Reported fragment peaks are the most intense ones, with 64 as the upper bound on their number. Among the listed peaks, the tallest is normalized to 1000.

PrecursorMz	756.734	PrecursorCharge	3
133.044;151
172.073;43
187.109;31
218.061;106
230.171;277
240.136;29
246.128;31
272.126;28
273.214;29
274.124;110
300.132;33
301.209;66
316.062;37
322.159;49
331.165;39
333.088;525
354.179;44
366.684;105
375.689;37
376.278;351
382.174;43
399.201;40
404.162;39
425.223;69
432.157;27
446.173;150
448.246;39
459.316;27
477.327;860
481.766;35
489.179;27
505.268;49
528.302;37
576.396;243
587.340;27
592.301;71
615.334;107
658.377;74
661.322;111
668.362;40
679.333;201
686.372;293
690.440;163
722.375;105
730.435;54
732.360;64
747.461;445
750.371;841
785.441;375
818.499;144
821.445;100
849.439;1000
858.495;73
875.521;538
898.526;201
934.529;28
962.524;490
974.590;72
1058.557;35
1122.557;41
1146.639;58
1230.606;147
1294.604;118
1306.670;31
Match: [TMT6plex]-AM[Oxidation]GSSAVLC[Carbamidomethyl]GDVGAGNVTK[TMT6plex] (99%)
Mods: a TMT 6/10/11-plex tag on the N-terminus, oxidation on M2, carbamidomethylation on C9 and a TMT 6/10/11-plex tag on K19
Calculated mass: 2267.1655 Da
Intensity explained: 92%
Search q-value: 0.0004
Source protein: 2-hydroxy-3-oxopropionate reductase (Dhaf_1173, B8G116)
Protein positions: 152-170
Taxon: Desulfitobacterium hafniense
Observed mass: 2267.180 Da
Stretches of unproven order: G10-D11
Peaks accounted for: y1+ at 376.278; y2+ at 477.327; y3+ at 576.396; y4+ at 690.440; y5+ at 747.461; y6+ at 818.499; y7+ at 875.521; y8+ at 974.590; y10+ at 1146.639; y11+ at 1306.670; b1+ at 301.209; b2+ at 448.246; b3+ at 505.268; b4+ at 592.301; b5+ at 679.333; b6+ at 750.371; b7+ at 849.439; b8+ at 962.524; b9+ at 1122.557; b11+ at 1294.604; y2-H2O+ at 459.316; y5-NH3+ at 730.435; y7-NH3+ at 858.495; b4-CH4SO+ at 528.302; b5-CH4SO+ at 615.334; b5-H2O+ at 661.322; b6-CH4SO+ at 686.372; b6-H2O+ at 732.360; b7-CH4SO+ at 785.441; b8-CH4SO+ at 898.526; b9-CH4SO+ at 1058.557; b11-CH4SO+ at 1230.606; a1+ at 273.214; a6+ at 722.375; a7+ at 821.445; a8+ at 934.529; internal-GN at 172.073; internal-C[Carbamidomethyl]G at 218.061; internal-LC[Carbamidomethyl]-CO at 246.128; internal-GDV at 272.126; internal-LC[Carbamidomethyl] at 274.124; internal-GAGN at 300.132; internal-C[Carbamidomethyl]GD at 333.088; internal-C[Carbamidomethyl]GDV at 432.157; internal-LC[Carbamidomethyl]GD at 446.173; imm(C(cam)) at 133.044; whole tag at 230.171

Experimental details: The material is from Desulfitobacterium hafniense DCB-2. Conditions of this sample: strain: DCB-2; material: cells; extract: OFF-Gel peptide fraction; fraction: 06. The enzyme used for digestion was trypsin. Acquired on Orbitrap Fusion Lumos with HCD.